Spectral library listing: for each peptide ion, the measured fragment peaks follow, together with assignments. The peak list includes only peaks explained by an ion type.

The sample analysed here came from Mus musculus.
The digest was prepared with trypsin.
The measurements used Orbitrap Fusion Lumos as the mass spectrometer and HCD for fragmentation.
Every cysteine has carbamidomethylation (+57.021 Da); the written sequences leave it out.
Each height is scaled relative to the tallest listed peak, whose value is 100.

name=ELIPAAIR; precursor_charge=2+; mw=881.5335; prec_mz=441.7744
Peak m/z | Relative intensity % | label
141.102 | 3 | internal-PA-28
169.097 | 3 | internal-PA
175.119 | 7 | y1
215.139 | 34 | a2
225.124 | 5 | b2-18
240.135 | 7 | internal-PAA
243.134 | 22 | b2
264.169 | 22 | y5^2+
271.177 | 2 | y2-17
288.204 | 1 | y2
342.214 | 2 | y3-17
353.219 | 3 | internal-IPAA
359.241 | 7 | y3
430.278 | 15 | y4
510.304 | 6 | y5-17
527.330 | 100 | y5
640.413 | 12 | y6
END
Chance of being right: 0.99

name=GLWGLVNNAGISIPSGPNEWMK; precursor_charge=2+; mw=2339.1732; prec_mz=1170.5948
Peak m/z | Relative intensity % | label
159.090 | 11 | Imm-W
244.105 | 5 | internal-WG
261.131 | 2 | y2-17
278.152 | 2 | y2
357.187 | 6 | b3
414.212 | 11 | b4
453.209 | 4 | internal-PSGPN
464.231 | 4 | y3
499.299 | 7 | a5
527.293 | 9 | b5
582.252 | 9 | internal-PSGPNE
593.280 | 3 | y4
626.356 | 4 | b6
804.370 | 8 | y6
837.424 | 3 | b8-17
861.391 | 13 | y7
908.459 | 5 | b9-17
925.478 | 3 | b9
948.426 | 6 | y8
965.483 | 2 | b10-17
1027.464 | 7 | y9-18
1028.454 | 6 | y9-17
1045.473 | 100 | y9
1078.556 | 2 | b11-17
1158.554 | 8 | y10
1245.591 | 20 | y11
1358.679 | 4 | y12
1415.692 | 16 | y13
1486.727 | 8 | y14
1600.766 | 5 | y15
1697.773 | 2 | y16-17
1714.815 | 10 | y16
1813.877 | 5 | y17
END
Chance of being right: 0.99